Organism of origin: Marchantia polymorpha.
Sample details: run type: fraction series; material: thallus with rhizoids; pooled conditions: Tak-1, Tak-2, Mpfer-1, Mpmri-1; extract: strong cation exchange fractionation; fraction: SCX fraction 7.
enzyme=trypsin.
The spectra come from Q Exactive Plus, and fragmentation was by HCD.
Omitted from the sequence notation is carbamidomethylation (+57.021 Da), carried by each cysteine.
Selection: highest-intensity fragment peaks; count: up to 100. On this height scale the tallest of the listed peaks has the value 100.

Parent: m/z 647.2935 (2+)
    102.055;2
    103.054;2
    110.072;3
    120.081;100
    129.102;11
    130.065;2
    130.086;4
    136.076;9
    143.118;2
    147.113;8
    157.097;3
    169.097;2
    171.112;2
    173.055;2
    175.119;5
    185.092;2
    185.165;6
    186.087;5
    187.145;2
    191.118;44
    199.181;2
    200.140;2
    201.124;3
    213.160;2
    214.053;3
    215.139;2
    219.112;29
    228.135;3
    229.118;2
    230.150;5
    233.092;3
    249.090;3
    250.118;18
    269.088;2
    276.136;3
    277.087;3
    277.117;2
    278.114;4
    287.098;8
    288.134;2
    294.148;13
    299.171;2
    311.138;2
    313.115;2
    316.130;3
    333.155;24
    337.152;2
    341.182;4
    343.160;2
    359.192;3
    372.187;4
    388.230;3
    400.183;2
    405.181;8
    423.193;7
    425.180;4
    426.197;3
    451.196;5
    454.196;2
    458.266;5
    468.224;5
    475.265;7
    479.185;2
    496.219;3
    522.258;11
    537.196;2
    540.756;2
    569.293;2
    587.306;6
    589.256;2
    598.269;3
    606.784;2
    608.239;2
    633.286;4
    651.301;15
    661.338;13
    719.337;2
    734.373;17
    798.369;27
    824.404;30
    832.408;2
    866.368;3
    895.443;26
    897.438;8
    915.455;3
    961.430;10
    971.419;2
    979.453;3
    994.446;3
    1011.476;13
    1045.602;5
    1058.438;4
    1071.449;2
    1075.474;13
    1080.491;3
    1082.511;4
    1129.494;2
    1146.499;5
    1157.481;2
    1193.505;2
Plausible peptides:
1. FANYFEVEM[+15.9949]K: 99%
Mods: oxidation on M9
Elemental formula: C60H84N12O18S
Precursor error: -1.8 ppm
Bond coverage: 8 of 9
Ions assigned: 147.113 (y1+), 294.148 (y2+), 423.193 (y3+), 522.258 (y4+), 651.301 (y5+), 798.369 (y6+), 961.430 (y7+), 1075.474 (y8+), 219.112 (b2+), 333.155 (b3+), 496.219 (b4+), 129.102 (y1-H2O+), 130.086 (y1-NH3+), 230.150 (y2-CH4SO+), 276.136 (y2-H2O+), 359.192 (y3-CH4SO+), 405.181 (y3-H2O+), 587.306 (y5-CH4SO+), 633.286 (y5-H2O+), 734.373 (y6-CH4SO+), 897.438 (y7-CH4SO+), 1011.476 (y8-CH4SO+), 1082.511 (y9-CH4SO+), 1129.494 (y9-NH3+), 316.130 (b3-NH3+), 191.118 (a2+), 468.224 (a4+), 186.087 (internal AN), 201.124 (internal EV-CO), 229.118 (internal EV), 249.090 (internal EM[+15.9949]-CO), 250.118 (internal NY-CO), 277.087 (internal EM[+15.9949]), 277.117 (internal FE), 278.114 (internal NY), 311.138 (internal YF), 425.180 (internal NYF), 102.055 (immonium E), 120.081 (immonium F), 136.076 (immonium Y)